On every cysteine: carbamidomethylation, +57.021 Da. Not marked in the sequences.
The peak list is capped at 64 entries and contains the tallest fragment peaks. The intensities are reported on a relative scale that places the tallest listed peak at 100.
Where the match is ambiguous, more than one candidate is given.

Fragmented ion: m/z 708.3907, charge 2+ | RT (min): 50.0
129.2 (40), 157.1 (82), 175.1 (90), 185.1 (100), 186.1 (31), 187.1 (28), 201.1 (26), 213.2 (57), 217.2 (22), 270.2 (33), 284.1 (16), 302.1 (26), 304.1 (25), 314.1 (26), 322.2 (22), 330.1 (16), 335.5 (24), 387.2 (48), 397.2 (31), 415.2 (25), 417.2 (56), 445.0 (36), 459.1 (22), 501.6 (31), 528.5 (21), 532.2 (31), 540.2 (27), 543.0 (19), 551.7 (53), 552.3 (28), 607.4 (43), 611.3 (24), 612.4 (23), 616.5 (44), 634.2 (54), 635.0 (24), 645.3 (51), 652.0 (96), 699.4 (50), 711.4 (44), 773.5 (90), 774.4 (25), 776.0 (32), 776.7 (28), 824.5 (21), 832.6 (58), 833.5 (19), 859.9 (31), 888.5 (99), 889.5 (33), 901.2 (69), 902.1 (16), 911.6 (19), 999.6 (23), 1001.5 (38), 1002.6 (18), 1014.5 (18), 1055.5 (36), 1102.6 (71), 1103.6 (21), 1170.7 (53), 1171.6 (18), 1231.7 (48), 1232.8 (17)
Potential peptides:
* LAETLDKLDIER - confident
PTMs: none; Molecular formula: C61H106N16O22; Calculated monoisotopic mass: 1414.7668 Da; Bonds covered: 11 of 11; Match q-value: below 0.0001; Protein match: Glucose-6-phosphate 1-dehydrogenase (zwf, I7G198); Protein's organism: Mycolicibacterium smegmatis; Precursor neutral mass: 1414.767 Da
Assigned peaks: a2 at 157.1; y1 at 175.1; b2 at 185.1; y2 at 304.1; b3 at 314.1; y6^2 or a4 at 387.2; b4-18 at 397.2; b4 at 415.2; y3 at 417.2; y7^2 at 445.0; y8^2 at 501.6; b5 at 528.5; y4 at 532.2; y9-18^2 at 543.0; y9^2 at 551.7; y10^2 at 616.5; y5 at 645.3; y11^2 at 652.0; parent-18^2 at 699.4; y6 at 773.5; y6 M+1 at 774.4; y7 at 888.5; y7 M+1 at 889.5; b9 at 999.6; y8 at 1001.5; y8 M+1 at 1002.6; y9 at 1102.6; y9 M+1 at 1103.6; y10 at 1231.7; y10 M+1 at 1232.8

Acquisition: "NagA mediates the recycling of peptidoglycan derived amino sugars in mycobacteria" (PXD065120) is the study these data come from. The sample was prepared from Mycolicibacterium smegmatis. Peptides were generated by digestion with trypsin. Data were collected on Orbitrap Fusion. Fragment masses are of low resolution, good to about 0.5 m/z.